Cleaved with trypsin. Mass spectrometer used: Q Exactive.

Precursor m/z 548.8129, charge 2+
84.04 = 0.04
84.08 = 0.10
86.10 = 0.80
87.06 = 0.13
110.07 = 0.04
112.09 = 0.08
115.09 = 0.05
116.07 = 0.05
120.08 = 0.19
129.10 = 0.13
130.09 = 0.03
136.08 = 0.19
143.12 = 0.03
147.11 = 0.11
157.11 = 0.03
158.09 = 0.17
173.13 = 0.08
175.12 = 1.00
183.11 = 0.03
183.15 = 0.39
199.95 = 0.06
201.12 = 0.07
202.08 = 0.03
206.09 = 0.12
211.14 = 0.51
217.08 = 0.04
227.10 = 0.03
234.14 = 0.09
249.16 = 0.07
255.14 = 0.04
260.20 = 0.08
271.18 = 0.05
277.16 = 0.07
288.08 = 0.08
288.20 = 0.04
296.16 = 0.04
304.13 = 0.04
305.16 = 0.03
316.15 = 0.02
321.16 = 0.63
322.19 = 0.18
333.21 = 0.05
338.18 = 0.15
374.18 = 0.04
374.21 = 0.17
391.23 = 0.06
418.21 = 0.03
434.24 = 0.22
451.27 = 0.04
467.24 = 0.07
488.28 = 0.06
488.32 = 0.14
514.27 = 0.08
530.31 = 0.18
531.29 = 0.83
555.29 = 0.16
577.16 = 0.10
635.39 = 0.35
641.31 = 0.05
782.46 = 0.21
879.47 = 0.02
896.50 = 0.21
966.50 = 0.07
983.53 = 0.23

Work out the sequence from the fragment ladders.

Converting the precursor at m/z 548.8129 (2+) to neutral mass gives 1095.611 Da.

The y-ion series, read from the C-terminus, with a start of 19.018 (water plus a proton):
y1 175.12: +156.10 = R
y2 288.20: +113.08 = L/I
y4 488.32: +200.12 = perhaps L/I + S, or T + V (order unknown)
y5 635.39: +147.07 = F
y6 782.46: +147.07 = F
y7 896.50: +114.04 = N
y8 983.53: +87.03 = S
How far from the last y ion to MH+? 113.09 = L/I

These steps get as far as LSNFF[gap 200.12]LR, leaving the gaps open. L is written for L/I.

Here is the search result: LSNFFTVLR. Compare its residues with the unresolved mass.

Gap 200.12 -> TV (200.116)
The whole peptide comes to 1095.608 Da, against 1095.611 measured.

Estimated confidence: very strong
Ion assignments:
m/z 86.10: immonium L/I
m/z 87.06: immonium N
m/z 112.09: immonium R-NH3
m/z 120.08: immonium F
m/z 157.11: y1-H2O
m/z 158.09: y1-NH3
m/z 173.13: a2
m/z 175.12: y1
m/z 183.11: b2-H2O
m/z 201.12: b2
m/z 271.18: y2-NH3
m/z 288.20: y2
m/z 488.32: y4
m/z 635.39: y5
m/z 782.46: y6
m/z 879.47: y7-NH3
m/z 896.50: y7
m/z 966.50: y8-NH3
m/z 983.53: y8